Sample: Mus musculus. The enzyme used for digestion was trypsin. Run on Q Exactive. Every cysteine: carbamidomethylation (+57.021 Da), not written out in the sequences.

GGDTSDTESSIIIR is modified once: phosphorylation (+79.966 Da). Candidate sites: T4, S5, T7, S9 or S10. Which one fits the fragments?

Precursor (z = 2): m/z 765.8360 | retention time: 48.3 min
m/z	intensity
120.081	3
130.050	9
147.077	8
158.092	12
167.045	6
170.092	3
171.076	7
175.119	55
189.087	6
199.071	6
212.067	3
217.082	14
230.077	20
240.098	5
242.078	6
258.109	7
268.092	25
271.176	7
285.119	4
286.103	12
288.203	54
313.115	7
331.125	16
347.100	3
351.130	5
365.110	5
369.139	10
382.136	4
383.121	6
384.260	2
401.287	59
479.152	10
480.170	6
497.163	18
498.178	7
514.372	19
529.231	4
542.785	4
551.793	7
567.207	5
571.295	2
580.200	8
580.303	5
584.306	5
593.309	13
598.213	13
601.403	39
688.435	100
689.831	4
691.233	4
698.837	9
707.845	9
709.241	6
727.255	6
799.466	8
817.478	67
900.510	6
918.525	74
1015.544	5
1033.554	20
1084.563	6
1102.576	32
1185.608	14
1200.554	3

The ions b4 at 331.125 and y10 at 1200.554 fit S5 and not T4. The ions y8 at 918.525 and y9 at 1033.554 fit S5 and not T7. S5 fits y6 at 688.435, y7 at 817.478 and y8 at 918.525; the alternative, S9, fails to. The modification lies on S5, hence GGDTS[+79.9663]DTESSIIIR.

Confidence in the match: 99%
Interpreted peaks:
- 158.092: y1-NH3
- 175.119: y1
- 189.087: internal-DT-CO
- 199.071: internal-DT-H2O
- 212.067: b3-H2O
- 217.082: internal-DT
- 230.077: b3
- 271.176: y2-NH3
- 288.203: y2
- 313.115: b4-H2O
- 331.125: b4
- 384.260: y3-NH3
- 401.287: y3
- 514.372: y4
- 551.793: y10-H3PO4²⁺
- 601.403: y5
- 688.435: y6
- 799.466: y7-H2O
- 817.478: y7
- 900.510: y8-H2O
- 918.525: y8
- 1015.544: y9-H2O
- 1033.554: y9
- 1102.576: y10-H3PO4
- 1200.554: y10